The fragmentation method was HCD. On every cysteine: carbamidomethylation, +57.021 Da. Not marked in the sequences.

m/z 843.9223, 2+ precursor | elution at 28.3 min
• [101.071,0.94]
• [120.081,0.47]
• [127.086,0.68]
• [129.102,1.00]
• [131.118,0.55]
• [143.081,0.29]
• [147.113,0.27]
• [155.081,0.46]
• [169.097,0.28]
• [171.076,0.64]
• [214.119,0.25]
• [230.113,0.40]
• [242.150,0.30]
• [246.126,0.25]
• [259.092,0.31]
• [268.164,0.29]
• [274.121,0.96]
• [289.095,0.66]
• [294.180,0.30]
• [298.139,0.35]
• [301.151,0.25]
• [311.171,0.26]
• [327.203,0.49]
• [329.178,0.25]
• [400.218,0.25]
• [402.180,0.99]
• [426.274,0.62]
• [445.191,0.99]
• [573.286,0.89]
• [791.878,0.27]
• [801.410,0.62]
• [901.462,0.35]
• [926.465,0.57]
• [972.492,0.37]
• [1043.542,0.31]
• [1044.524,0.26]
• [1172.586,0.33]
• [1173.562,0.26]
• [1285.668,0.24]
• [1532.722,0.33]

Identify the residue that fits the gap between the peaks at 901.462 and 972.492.
Between the peaks lies a gap of 71.030, matching alanine (A), for which the residue mass is 71.037.

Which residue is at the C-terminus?
Residue: glutamate (E).

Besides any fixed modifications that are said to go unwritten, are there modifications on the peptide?
No.

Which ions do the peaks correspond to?
101.071: immonium Q
246.126: a2
259.092: y2-H2O
274.121: b2
298.139: int(PAE)
301.151: int(ATQ)
400.218: int(ATQV)
402.180: b3
445.191: y4
573.286: y5
901.462: y8
972.492: y9
1043.542: y10
1172.586: y11
1285.668: y12

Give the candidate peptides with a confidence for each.
#1 LCQLEAATQVKPAEE | 99%